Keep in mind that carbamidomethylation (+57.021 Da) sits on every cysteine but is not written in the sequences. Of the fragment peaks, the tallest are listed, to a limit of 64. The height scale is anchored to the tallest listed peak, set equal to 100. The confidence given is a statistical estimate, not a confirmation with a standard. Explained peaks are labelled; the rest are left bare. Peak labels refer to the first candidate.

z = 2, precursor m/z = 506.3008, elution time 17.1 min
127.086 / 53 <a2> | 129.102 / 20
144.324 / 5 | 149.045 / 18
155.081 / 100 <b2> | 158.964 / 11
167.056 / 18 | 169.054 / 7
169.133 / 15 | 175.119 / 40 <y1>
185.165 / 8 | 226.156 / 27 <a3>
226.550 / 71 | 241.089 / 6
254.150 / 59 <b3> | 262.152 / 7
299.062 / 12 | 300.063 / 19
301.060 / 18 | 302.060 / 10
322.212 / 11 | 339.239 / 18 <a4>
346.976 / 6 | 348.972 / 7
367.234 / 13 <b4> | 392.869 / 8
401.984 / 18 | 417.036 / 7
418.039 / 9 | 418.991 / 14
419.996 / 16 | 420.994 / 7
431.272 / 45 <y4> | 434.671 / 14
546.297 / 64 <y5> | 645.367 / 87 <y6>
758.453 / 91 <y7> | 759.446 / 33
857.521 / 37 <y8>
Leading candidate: GPVLVDGAKR [very strong, 99%]
Chemical formula: C44H78N14O13
Calculated monoisotopic mass: 1010.5873 Da
Precursor error: -0.2 ppm
Share of listed intensity explained: 62%
Order not fixed by the main ion series: G1-P2, G7-K9

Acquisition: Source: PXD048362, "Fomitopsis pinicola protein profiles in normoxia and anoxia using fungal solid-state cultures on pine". Taxon: Fomitopsis pinicola. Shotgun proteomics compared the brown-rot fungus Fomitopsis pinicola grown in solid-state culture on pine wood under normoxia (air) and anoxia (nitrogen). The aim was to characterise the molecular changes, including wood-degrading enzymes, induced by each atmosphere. Peptides were produced with trypsin as the protease. The spectra were recorded on Orbitrap Exploris 480.